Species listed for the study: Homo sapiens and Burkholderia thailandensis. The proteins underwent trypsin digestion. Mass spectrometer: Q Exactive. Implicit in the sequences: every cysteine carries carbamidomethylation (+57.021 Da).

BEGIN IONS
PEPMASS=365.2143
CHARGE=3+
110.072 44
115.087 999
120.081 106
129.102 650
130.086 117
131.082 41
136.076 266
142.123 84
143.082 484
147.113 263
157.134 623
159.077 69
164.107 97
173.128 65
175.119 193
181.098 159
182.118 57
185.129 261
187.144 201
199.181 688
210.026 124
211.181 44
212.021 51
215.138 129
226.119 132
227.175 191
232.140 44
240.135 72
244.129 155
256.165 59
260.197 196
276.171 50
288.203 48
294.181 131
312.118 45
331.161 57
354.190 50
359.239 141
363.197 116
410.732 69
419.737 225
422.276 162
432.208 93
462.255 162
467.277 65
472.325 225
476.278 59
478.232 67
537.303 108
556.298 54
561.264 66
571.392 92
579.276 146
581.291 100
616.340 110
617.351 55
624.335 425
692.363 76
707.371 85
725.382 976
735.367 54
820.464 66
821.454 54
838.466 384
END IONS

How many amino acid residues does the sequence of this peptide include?
A total of 10 residues.

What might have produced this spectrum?
AAILTSDKFK
Estimated probability: 0.99

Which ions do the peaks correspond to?
115.087 is a2, 120.081 is immonium F, 129.102 is y1-H2O, 130.086 is y1-NH3, 143.082 is b2, 147.113 is y1, 157.134 is internal-AI-CO, 185.129 is internal-AI, 187.144 is internal-LT-CO, 199.181 is internal-IL-CO, 215.138 is internal-LT, 227.175 is internal-IL, 244.129 is internal-DK, 256.165 is b3, 276.171 is y2-H2O, 294.181 is y2, 331.161 is internal-SDK, 354.190 is y6-H2O^2, 363.197 is y6^2, 410.732 is y7-H2O^2, 419.737 is y7^2, 422.276 is y3, 432.208 is internal-TSDK, 467.277 is y8-H2O^2, 476.278 is y8^2, 478.232 is internal-SDKF, 537.303 is y4, 624.335 is y5, 707.371 is y6-H2O, 725.382 is y6, 820.464 is y7-H2O, 838.466 is y7

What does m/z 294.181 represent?
m/z 294.181 = y2; the last 2 residues (FK), charge 1+.

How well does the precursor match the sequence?
Computed m/z 365.2132, giving +2.9 ppm error.

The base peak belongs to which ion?
mz=115.087; ion=a2; description=the first 2 residues (AA), charge 1+, minus CO

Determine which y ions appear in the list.
y1, y2, y3, y4, y5, y6, y7 and y8.